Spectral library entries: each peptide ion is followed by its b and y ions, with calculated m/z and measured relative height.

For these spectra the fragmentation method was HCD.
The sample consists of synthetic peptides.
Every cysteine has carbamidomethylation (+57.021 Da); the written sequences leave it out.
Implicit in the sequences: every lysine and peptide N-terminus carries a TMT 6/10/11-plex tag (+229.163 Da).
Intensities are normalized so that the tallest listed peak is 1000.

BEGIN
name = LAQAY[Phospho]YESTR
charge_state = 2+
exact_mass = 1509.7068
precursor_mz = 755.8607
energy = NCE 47
175.119:1000 "y1",
276.167:210 "y2",
328.156:110 "y5++",
343.254:760 "b1",
363.199:480 "y3",
414.291:560 "b2",
492.241:100 "y4",
542.350:690 "b3",
613.387:850 "b4",
655.305:120 "y5",
856.417:200 "b5",
1019.480:50 "b6"
END

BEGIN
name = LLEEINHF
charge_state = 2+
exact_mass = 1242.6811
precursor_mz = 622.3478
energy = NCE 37
166.086:10 "y1",
303.145:420 "y2",
343.254:200 "b1",
417.188:70 "y3",
456.338:160 "b2",
530.272:10 "y4",
539.808:70 "b7++",
585.381:310 "b3",
714.424:1000 "b4",
827.508:450 "b5",
941.551:630 "b6"
END

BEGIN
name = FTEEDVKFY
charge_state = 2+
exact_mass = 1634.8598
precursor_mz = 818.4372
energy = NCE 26
377.239:280 "b1",
478.286:130 "b2",
607.329:200 "b3",
654.366:680 "b7++",
686.407:200 "y3",
727.900:710 "b8++",
736.371:170 "b4",
785.476:800 "y4",
851.398:1000 "b5",
900.503:180 "y5",
950.467:170 "b6",
1029.545:170 "y6",
1158.588:120 "y7",
1259.636:330 "y8"
END

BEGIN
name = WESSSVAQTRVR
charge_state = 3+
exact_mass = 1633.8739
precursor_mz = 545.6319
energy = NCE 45
175.119:1000 "y1",
266.172:30 "y4++",
274.187:150 "y2",
365.720:60 "y6++",
415.254:70 "y7++",
416.250:340 "b1",
430.288:40 "y3",
502.286:60 "y9++",
531.336:60 "y4",
545.292:600 "b2",
545.802:120 "y10++",
610.323:40 "y11++",
632.324:380 "b3",
659.395:40 "y5",
719.356:420 "b4",
730.432:120 "y6",
806.388:420 "b5",
905.457:80 "b6",
976.494:50 "b7",
1090.596:50 "y10",
1219.639:40 "y11"
END